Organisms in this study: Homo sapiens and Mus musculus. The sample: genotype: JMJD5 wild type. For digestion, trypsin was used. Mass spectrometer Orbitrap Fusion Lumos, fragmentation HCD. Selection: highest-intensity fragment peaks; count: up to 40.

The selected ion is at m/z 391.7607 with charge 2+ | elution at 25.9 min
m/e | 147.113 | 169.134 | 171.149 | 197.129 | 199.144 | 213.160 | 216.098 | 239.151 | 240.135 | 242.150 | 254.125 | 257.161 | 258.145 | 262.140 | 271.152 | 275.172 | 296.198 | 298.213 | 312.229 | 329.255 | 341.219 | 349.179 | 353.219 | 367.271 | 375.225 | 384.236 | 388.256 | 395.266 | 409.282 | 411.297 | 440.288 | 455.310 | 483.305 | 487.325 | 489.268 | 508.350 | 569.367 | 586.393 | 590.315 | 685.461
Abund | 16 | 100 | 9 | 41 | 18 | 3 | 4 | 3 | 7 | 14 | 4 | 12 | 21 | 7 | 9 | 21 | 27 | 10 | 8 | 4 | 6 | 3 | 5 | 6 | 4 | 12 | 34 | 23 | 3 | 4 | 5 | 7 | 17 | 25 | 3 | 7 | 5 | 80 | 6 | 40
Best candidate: PVVVLQK (99%)
PTMs: none; Calculated mass: 781.5062 Da; Mass error: +0.9 ppm; Share of listed intensity explained: 84%; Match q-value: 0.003; Neutral mass: 781.507 Da; Stretches of unproven order: none
Fragment matches: 147.113: y1+; 275.172: y2+; 388.256: y3+; 487.325: y4+; 586.393: y5+; 685.461: y6+; 197.129: b2+; 296.198: b3+; 395.266: b4+; 508.350: b5+; 257.161: y2-H2O+; 258.145: y2-NH3+; 569.367: y5-NH3+; 169.134: a2+; 367.271: a4+; 171.149: int(VV-CO); 199.144: int(VV); 213.160: int(VL); 242.150: int(LQ); 298.213: int(VVV); 312.229: int(VVL); 341.219: int(VLQ); 411.297: int(VVVL); 440.288: int(VVLQ)